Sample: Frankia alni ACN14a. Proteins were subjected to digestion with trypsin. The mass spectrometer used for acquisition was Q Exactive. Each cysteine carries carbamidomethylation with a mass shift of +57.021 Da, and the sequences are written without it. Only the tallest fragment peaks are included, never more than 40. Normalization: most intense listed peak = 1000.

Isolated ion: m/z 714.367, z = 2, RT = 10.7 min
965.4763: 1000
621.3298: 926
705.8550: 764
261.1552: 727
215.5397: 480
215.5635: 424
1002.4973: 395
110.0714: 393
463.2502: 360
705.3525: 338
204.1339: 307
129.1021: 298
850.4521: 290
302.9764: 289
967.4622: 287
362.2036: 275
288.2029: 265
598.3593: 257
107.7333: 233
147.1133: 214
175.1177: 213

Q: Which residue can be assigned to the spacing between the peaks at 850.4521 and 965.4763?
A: Difference 115.0242, in line with aspartate (D) (residue mass 115.0269).

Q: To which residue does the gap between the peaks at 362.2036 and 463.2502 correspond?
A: The gap amounts to 101.0466; the matching residue is threonine (T) at residue mass 101.0477.

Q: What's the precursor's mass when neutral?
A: Using (m/z − 1.00728) × 2, the mass is 1426.719 Da.

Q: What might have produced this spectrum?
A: GEHRGTVIDTTGGK [very high, 99%]

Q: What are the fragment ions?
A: {"imm H": 110.0714, "y1-H2O": 129.1021, "y1": 147.1133, "y2": 204.1339, "y3": 261.1552, "y4": 362.2036, "y5": 463.2502, "y12(2+)": 621.3298, "precursor-H2O(2+)": 705.3525, "precursor-NH3(2+)": 705.8550, "b8": 850.4521, "b9": 965.4763}

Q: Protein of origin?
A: Uridylate kinase (pyrH, Q0RBL9), residues 229 to 242.

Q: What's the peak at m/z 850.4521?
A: The peak at m/z 850.4521 comes from b8, that is, the first 8 residues (GEHRGTVI), charge 1+.

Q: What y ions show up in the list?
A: y1, y2, y3, y4, y5 and y12.

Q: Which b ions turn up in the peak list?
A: b8 and b9.